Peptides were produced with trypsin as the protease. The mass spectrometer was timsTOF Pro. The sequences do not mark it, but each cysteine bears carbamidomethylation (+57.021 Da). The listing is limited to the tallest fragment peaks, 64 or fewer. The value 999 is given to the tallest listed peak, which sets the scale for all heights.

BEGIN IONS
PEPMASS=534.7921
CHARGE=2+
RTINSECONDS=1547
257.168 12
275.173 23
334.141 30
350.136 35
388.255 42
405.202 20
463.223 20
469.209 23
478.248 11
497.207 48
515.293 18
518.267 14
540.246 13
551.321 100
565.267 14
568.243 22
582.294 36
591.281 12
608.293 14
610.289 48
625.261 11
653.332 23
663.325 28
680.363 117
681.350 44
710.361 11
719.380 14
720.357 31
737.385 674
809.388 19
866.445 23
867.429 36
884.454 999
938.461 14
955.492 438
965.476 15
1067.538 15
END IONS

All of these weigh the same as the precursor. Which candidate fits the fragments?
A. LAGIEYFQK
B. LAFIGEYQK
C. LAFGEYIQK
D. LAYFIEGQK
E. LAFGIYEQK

C

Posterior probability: 0.99
Marked peaks: y(2) at 275.173; y(3) at 388.255; y(4) at 551.321; y(5) at 680.363; y(6) at 737.385; y(7) at 884.454; y(8) at 955.492; y(8)²⁺ at 478.248; b(5) at 518.267; y(6)-H2O at 719.380; y(6)-NH3 at 720.357; y(7)-H2O at 866.445; y(7)-NH3 at 867.429; y(8)-NH3 at 938.461; int. FGE at 334.141; int. GEY at 350.136; int. GEYI at 463.223; int. FGEY at 497.207